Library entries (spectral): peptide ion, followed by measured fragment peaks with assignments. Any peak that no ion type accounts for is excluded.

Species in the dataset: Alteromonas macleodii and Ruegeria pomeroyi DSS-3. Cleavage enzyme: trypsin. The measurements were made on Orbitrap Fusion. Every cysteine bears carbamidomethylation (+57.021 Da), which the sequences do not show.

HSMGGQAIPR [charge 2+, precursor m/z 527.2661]
158.092	65	y1-17
175.119	315	y1
197.103	87	a2
207.088	59	b2-18
225.098	777	b2
255.144	196	y2-17
272.171	271	y2
356.141	43	b3
385.255	44	y3
518.261	456	p-18^2+
698.393	497	y7
829.435	740	y8
916.464	999	y9
Conf.: very strong

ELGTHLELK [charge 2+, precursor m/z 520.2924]
159.076	45	internal GT
215.139	999	a2
223.155	45	internal HL-28
225.123	209	b2-18
239.114	57	internal TH
242.186	75	y2-18
243.133	140	b2
251.150	117	internal HL
260.196	491	y2
278.124	35	internal GTH-18
296.135	191	internal GTH
320.194	137	y5^2+
352.197	30	internal THL
361.713	24	y6-18^2+
362.181	86	internal HLE-18
370.718	66	y6^2+
371.228	146	y3-18
380.192	94	internal HLE
389.238	129	y3
390.224	34	y7-18^2+
399.229	172	y7^2+
409.218	169	internal LGTH
446.764	35	y8-18^2+
455.771	86	y8^2+
481.236	37	internal THLE
493.273	88	internal HLEL
510.265	64	a5
511.286	401	p-18^2+
538.261	323	b5
623.350	64	a6
633.334	306	b6-18
639.381	217	y5
651.345	238	b6
740.424	86	y6
762.376	435	b7-18
779.441	65	y7-18
780.384	84	b7
797.450	548	y7
875.459	85	b8-18
893.471	37	b8
910.533	35	y8
Conf.: very strong

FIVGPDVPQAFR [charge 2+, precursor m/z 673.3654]
155.081	36	internal GP
157.097	24	internal VG
158.092	22	y1-17
169.133	19	internal VP-28
175.119	161	y1
185.092	19	internal PD-28
185.165	40	internal IV-28
197.128	22	internal VP
198.124	18	internal PQ-28
213.087	187	internal PD
213.159	28	internal IV
226.118	71	internal PQ
233.164	999	a2
261.159	542	b2
270.108	170	internal GPD
297.155	55	internal PQA
312.154	81	internal PDV
322.186	27	y2
342.217	18	b3-18
360.228	31	b3
369.176	100	internal VGPD
393.224	36	y3
417.247	27	b4
444.223	23	internal PQAF
465.245	114	y8^2+
493.757	26	y9^2+
494.258	28	y9^2+ iso1
521.280	18	y4
601.311	69	y5-17
618.334	757	y5
717.402	424	y6
832.429	95	y7
929.483	244	y8
969.476	28	y9-17
986.503	542	y9
1085.573	337	y10
Conf.: very strong

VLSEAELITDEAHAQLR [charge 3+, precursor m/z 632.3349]
173.092	74	internal EA-28
173.128	50	internal LS-28
175.119	287	y1
183.076	41	internal EA-18
183.112	44	internal LS-18
185.165	999	a2
189.087	139	internal SE-28
199.070	52	internal SE-18
199.180	89	internal LI-28
201.087	285	internal EA
201.123	99	internal LS
213.159	365	b2
215.139	126	internal IT
217.082	376	internal SE
227.175	50	internal LI
243.133	138	internal EL
270.108	65	internal SEA-18
282.180	48	b3-18
288.118	304	internal SEA
288.203	86	y2
300.191	63	b3
314.170	252	internal AEL
330.129	67	internal EAE
403.717	41	y7-18^2+
416.261	105	y3
417.161	280	internal SEAE
443.211	44	internal EAEL
470.231	58	y8^2+
487.299	230	y4
520.758	195	y9^2+
577.302	139	y10^2+
624.358	234	y5
695.393	196	y6
733.888	67	y13^2+
734.384	79	y13^2+ iso1
824.435	259	y7
841.920	74	y15^2+
842.420	90	y15^2+ iso1
939.462	277	y8
1023.490	47	y9-17
1040.510	848	y9
1153.592	422	y10
1266.682	139	y11
Conf.: very strong

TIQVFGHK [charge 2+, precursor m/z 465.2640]
167.092	34	internal GH-28
187.144	999	a2
195.087	61	internal GH
200.139	35	internal QV-28
215.139	107	b2
228.133	21	internal QV
242.150	25	internal IQ
244.634	13	y4^2+
266.161	61	y2-18
284.171	92	y2
323.181	19	y3-18
341.192	102	y3
342.155	48	internal FGH
343.196	51	b3
349.685	74	y6-17^2+
414.740	11	y7^2+
441.224	24	internal VFGH
470.253	28	y4-18
488.261	165	y4
587.329	135	y5
698.362	240	y6-17
715.387	183	y6
828.469	11	y7
Conf.: very strong